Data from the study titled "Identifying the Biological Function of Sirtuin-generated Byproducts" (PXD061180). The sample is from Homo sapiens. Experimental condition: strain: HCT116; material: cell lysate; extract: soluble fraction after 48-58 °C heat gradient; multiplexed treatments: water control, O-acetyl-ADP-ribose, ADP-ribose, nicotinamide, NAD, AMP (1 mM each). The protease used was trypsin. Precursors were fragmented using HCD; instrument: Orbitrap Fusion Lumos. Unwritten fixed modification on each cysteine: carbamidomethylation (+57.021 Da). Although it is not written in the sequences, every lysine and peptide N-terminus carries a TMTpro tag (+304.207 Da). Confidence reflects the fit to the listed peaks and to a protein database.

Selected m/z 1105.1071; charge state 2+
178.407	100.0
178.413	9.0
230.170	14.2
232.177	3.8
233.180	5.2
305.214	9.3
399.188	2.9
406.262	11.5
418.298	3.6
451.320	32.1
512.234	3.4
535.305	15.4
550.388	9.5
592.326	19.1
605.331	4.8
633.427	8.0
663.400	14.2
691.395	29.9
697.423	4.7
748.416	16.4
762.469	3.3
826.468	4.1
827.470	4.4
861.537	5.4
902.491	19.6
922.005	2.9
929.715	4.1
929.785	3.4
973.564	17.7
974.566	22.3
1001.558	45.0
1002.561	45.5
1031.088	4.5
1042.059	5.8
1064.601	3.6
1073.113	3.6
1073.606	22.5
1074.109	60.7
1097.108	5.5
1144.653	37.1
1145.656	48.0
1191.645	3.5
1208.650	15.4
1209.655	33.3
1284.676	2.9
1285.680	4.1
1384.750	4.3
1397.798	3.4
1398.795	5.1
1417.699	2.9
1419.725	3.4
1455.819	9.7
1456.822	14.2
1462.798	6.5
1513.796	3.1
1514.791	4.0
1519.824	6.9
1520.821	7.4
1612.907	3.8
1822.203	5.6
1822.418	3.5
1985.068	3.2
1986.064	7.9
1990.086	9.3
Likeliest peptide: TEGVGPGVPGEVEM[+15.9949]VK (0.99)
Mods: oxidation on M14
Molecular formula: C84[13C]14H163N19[15N]4O31S
Intensity explained: 51%
Source protein: Mitogen-activated protein kinase 3 (MAPK3, P27361)
Position in protein: 17-32
Organism: Homo sapiens
Stretches of unproven order: P6-G7, P9-E11
Peak assignments: 305.214 (whole tag) | 406.262 (b1) | 451.320 (y1) | 512.234 (PGEVE internal) | 535.305 (b2) | 550.388 (y2) | 592.326 (b3) | 633.427 (y3-CH4SO) | 663.400 (a4) | 691.395 (b4) | 697.423 (y3) | 748.416 (b5) | 762.469 (y4-CH4SO) | 826.468 (y4) | 861.537 (y5-CH4SO) | 902.491 (b7) | 973.564 (a8) | 1001.558 (b8) | 1002.561 (b8 M+1) | 1073.113 (precursor-CH4SO(2+)) | 1144.653 (y8-CH4SO) | 1145.656 (y8-CH4SO M+1) | 1208.650 (y8) | 1284.676 (b11) | 1285.680 (b11 M+1) | 1397.798 (y11-CH4SO) | 1398.795 (y11-CH4SO M+1)